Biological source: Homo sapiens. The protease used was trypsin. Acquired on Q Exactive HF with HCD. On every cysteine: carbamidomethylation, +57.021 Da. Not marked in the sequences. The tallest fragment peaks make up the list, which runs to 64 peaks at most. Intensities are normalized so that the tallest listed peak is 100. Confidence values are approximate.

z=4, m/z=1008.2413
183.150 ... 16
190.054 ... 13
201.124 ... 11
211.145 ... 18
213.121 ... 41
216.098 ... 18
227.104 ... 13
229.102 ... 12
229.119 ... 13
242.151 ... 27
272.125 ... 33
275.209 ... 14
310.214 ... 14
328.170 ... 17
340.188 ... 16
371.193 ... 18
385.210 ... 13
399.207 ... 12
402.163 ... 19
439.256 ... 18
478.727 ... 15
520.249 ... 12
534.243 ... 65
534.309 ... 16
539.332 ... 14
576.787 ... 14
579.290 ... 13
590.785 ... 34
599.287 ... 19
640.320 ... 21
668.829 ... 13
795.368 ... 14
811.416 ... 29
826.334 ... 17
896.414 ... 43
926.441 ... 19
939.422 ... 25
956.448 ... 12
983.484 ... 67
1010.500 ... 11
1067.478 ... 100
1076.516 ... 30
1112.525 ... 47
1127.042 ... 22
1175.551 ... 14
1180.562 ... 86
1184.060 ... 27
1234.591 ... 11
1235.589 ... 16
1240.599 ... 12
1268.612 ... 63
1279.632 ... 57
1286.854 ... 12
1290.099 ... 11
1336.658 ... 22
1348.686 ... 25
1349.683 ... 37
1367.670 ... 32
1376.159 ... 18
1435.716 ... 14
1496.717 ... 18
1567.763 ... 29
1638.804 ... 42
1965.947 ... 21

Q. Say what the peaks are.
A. 201.12 int DL-CO, 216.10 int NT, 227.10 int EP, 229.10 int PM, 229.12 int DL, 242.15 b2, 272.13 int GVD, 275.21 y2, 328.17 int PMV, 371.19 int VGVD, 385.21 int GVDL, 399.21 int PMVA, 402.16 int ESGQ, 534.24 b10++, 534.31 y4, 579.29 b5, 590.79 b11++, 599.29 int PMVAAE, 640.32 b12++, 668.83 b13++, 795.37 b7, 811.42 y6, 926.44 y7, 939.42 b9, 983.48 y17++, 1067.48 b10, 1076.52 y19++, 1112.53 y8, 1127.04 y20++, 1175.55 y21-NH3++, 1180.56 b11, 1184.06 y21++, 1240.60 y22++, 1268.61 y10, 1279.63 b12, 1336.66 b13, 1349.68 y11-H2O, 1367.67 y11, 1376.16 y25++, 1435.72 b14, 1496.72 y12, 1567.76 y13, 1638.80 y14, 1965.95 y17

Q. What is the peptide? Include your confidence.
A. IQAEHSESGQLVGVDLNTGEPMVAAEVGVWDNYCVKK (prob. 0.99)

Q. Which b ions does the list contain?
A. b2, b5, b7, b9, b10, b11, b12, b13 and b14.

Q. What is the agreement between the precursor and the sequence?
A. The deviation from the calculated m/z of 1008.2385 is +2.8 ppm.

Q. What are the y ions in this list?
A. y2, y4, y6, y7, y8, y10, y11, y12, y13, y14, y17, y19, y20, y21, y22 and y25.

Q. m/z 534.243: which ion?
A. The peak at m/z 534.243 is the ion b10++, which here means the first 10 residues (IQAEHSESGQ), charge 2+.